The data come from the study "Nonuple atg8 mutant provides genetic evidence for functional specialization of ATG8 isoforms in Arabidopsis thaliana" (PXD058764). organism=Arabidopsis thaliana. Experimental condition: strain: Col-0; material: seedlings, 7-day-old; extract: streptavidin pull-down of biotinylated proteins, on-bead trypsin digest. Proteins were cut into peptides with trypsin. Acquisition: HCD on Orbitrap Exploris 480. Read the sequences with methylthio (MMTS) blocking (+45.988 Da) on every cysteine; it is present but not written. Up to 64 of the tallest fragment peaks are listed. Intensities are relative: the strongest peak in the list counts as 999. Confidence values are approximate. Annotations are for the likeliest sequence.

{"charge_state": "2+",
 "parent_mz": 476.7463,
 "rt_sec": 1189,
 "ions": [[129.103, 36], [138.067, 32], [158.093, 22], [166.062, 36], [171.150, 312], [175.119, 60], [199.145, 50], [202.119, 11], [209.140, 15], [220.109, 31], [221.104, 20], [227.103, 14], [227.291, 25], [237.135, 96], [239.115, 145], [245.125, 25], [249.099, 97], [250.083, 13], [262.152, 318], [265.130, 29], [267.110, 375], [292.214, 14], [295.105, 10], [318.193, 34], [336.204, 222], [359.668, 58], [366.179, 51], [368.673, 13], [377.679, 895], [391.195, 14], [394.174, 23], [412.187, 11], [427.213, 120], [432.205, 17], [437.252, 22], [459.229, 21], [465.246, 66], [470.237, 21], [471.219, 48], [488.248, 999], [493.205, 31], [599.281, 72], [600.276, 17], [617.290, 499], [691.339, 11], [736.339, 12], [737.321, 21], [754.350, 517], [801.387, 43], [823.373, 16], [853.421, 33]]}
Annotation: 175.119 is y(1); 262.152 is y(2); 391.195 is y(3); 488.248 is y(4); 617.290 is y(5); 754.350 is y(6); 377.679 is y(6)^2; 853.421 is y(7); 427.213 is y(7)^2; 199.145 is b(2); 336.204 is b(3); 465.246 is b(4); 691.339 is b(6); 158.093 is y(1)-17; 245.125 is y(2)-17; 470.237 is y(4)-18; 471.219 is y(4)-17; 599.281 is y(5)-18; 736.339 is y(6)-18; 737.321 is y(6)-17; 368.673 is y(6)-18^2; 318.193 is b(3)-18; 171.150 is a(2); 437.252 is a(4); 209.140 is internal VH-28; 227.103 is internal EP; 237.135 is internal VH; 239.115 is internal HE-28; 249.099 is internal HE-18; 267.110 is internal HE; 366.179 is internal VHE; 493.205 is internal HEPE
Candidates, best first:
* VVHEPESR	99%
Elemental formula: C40H65N13O14 | Calculated monoisotopic mass: 951.4774 Da | Mass error: +0.7 ppm | Backbone bonds with an ion: 7 of 7 | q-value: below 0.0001